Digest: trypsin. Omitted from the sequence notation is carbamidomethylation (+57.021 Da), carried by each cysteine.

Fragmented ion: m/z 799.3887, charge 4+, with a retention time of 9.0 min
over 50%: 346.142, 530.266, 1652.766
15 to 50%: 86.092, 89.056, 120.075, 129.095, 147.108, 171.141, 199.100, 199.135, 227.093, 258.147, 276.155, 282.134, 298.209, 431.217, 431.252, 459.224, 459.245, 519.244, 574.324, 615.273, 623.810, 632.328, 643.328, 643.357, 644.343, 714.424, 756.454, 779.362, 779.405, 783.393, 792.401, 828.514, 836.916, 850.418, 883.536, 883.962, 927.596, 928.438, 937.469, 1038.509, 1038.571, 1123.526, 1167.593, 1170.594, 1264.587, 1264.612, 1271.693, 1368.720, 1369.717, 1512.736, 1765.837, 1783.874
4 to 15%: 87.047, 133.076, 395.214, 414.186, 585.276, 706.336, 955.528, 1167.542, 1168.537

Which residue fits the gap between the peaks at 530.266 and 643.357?
The difference is 113.091, which corresponds to leucine or isoleucine (L/I), residue mass 113.084.

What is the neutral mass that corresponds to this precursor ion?
By the relation M = (m/z − 1.00728) × 4, M is 3193.526 Da.

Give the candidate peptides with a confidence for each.
1) (pyro)-QPHLAILGMGTDGHTASLFPETSAFLNEEK: confident, 99%

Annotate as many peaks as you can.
[(276.155, "y2"), (519.244, "y4"), (632.328, "y5"), (779.405, "y6"), (850.418, "y7"), (937.469, "y8"), (1038.509, "y9"), (1167.542, "y10"), (1264.612, "y11"), (530.266, "b5"), (643.357, "b6"), (756.454, "b7"), (706.336, "b14++"), (1512.736, "b15"), (792.401, "b16++"), (1783.874, "b18"), (258.147, "y2-H2O"), (623.810, "y11-H2O++"), (783.393, "b16-H2O++"), (1652.766, "b17-H2O"), (1765.837, "b18-H2O"), (1168.537, "y10 13C")]

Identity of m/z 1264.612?
Ion y11 is the peak at m/z 1264.612: the last 11 residues (PETSAFLNEEK), charge 1+.